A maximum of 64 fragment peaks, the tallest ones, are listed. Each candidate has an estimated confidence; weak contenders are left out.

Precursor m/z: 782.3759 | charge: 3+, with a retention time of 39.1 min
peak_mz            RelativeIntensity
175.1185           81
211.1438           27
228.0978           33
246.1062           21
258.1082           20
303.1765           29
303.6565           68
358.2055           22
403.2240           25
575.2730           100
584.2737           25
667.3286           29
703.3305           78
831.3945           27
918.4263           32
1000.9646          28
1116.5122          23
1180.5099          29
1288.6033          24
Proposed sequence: IPVAVAHGEGYADFSQQGDIDR (90%)
Formula: C102H153N29O35
Matched intensity: 58%
Backbone bonds with an ion: 9 of 21
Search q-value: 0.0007
Measured neutral mass: 2344.106 Da
Residues the ladder does not order: V3-A12, D13-F14, G18-D19, I20-D21
Peak annotations: y1 (175.1185), b2 (211.1438), y3 (403.2240), y5 (575.2730), y6 (703.3305), y7 (831.3945), y8 (918.4263), y21(2+) (1116.5122), y10 (1180.5099)

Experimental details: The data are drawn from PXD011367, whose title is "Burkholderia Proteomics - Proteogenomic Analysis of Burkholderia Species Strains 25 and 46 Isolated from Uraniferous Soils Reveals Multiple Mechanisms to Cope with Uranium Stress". The biological source of the sample is Burkholderia sp. H5.7(2011). Sample details: strain: SRS-46; genome: SAMN08567954; material: cells; treatment: uranyl nitrate; dose: 1000 µM uranium; time: 1 day; medium: 4 M medium with 0.04% yeast extract. The peptides result from digestion with trypsin. These spectra were measured on Q Exactive.